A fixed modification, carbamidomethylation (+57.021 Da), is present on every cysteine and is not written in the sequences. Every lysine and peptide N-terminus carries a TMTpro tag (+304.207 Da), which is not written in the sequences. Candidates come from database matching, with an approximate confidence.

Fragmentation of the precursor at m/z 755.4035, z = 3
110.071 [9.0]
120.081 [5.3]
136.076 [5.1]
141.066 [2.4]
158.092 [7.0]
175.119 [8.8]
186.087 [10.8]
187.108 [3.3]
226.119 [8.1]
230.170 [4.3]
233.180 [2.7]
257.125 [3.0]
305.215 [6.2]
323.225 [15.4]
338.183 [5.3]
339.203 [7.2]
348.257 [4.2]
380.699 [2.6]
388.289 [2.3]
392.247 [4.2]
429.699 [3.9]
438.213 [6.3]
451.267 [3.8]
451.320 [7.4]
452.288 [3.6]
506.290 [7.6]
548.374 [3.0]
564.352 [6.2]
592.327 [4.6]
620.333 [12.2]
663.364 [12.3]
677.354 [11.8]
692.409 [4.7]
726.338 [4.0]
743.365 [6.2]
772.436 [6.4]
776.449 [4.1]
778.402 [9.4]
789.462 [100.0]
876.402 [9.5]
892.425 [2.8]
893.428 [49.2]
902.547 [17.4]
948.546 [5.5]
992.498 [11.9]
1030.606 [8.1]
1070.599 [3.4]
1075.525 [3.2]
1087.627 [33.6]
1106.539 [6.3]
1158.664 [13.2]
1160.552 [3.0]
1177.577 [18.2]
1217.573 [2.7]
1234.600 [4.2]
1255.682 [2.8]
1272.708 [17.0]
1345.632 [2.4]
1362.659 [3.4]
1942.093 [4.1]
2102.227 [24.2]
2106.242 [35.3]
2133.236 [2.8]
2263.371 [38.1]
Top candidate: SNNGTDVNAGQIPQLLYR (confident)
Mods: only the fixed ones | Monoisotopic mass: 2263.1881 Da | Intensity explained: 67% | Bonds covered: 17 of 17 | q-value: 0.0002 | Precursor neutral mass: 2263.189 Da
Assigned peaks:
- 175.12: y1
- 338.18: y2
- 451.27: y3
- 564.35: y4
- 692.41: y5
- 789.46: y6
- 902.55: y7
- 1030.61: y8
- 1087.63: y9
- 1158.66: y10
- 1272.71: y11
- 392.25: b1
- 506.29: b2
- 620.33: b3
- 677.35: b4
- 778.40: b5
- 893.43: b6
- 992.50: b7
- 1106.54: b8
- 1177.58: b9
- 1234.60: b10
- 1362.66: b11
- 158.09: y1-17
- 772.44: y6-17
- 1070.60: y9-17
- 1255.68: y11-17
- 876.40: b6-17
- 1160.55: b9-17
- 1217.57: b10-17
- 1345.63: b11-17
- 186.09: NA internal
- 226.12: PQ internal
- 257.13: AGQ internal
- 339.20: QIP internal
- 452.29: IPQL internal
- 136.08: imm Y
- 305.22: whole tag

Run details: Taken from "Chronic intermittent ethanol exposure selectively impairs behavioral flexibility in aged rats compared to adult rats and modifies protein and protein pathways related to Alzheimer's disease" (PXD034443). Sampled organism(s): Rattus norvegicus. Conditions of this sample: material: hippocampus; time: aged (70 weeks old at start); tmt mix: ethanol gavage and water gavage rats; fraction: 1. Proteins were digested with trypsin. Spectrometer: Q Exactive HF.